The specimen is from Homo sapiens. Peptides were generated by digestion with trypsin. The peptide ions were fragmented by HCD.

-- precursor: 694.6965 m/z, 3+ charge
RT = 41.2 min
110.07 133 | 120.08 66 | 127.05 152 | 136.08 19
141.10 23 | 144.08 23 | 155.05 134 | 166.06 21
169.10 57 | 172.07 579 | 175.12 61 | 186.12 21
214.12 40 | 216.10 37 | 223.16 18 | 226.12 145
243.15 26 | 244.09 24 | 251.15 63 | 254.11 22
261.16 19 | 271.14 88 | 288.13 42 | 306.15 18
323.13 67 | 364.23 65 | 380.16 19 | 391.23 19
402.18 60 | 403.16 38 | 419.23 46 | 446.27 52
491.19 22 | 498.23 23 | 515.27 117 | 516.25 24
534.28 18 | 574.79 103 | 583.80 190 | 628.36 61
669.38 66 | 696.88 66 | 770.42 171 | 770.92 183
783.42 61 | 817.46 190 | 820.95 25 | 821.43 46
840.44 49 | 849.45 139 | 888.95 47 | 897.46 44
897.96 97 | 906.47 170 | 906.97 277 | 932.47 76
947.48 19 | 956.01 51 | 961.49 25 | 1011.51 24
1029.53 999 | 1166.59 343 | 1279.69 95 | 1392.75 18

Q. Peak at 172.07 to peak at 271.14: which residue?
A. Peak-to-peak difference 99.07; matches valine (V), residue mass 99.07.

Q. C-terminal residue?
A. Arginine, symbol R.

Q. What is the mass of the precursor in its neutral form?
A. The expression (m/z − 1.00728) × 3 evaluates to 2081.068 Da.

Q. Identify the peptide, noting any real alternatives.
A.
1. GNVNGTFIIHPDSGNLTVAR - 99%

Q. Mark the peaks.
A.
110.07	imm H
120.08	imm F
144.08	a2
155.05	b2-NH3
172.07	b2
175.12	y1
186.12	NV-CO internal
214.12	NV internal
223.16	IH-CO internal
243.15	a3
251.15	IH internal
254.11	b3-NH3
261.16	FI internal
271.14	b3
288.13	GTF-H2O internal
306.15	GTF internal
364.23	IIH internal
419.23	GTFI internal
446.27	y4
515.27	y10^2+
574.79	y11-H2O^2+
583.80	y11^2+
696.88	y13^2+
770.42	y14^2+
770.92	y14^2+ isotope
817.46	y8
820.95	y15^2+
840.44	y16-H2O^2+
849.45	y16^2+
897.96	y17-NH3^2+
906.47	y17^2+
906.97	y17^2+ isotope
932.47	y9
947.48	y18-NH3^2+
956.01	y18^2+
1011.51	y10-H2O
1029.53	y10
1166.59	y11
1279.69	y12
1392.75	y13

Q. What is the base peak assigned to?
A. m/z 1029.53: y10, the last 10 residues (PDSGNLTVAR), charge 1+.

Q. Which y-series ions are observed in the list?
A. y1, y4, y8, y9, y10, y11, y12, y13, y14, y15, y16, y17 and y18.

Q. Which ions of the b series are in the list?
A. b2 and b3.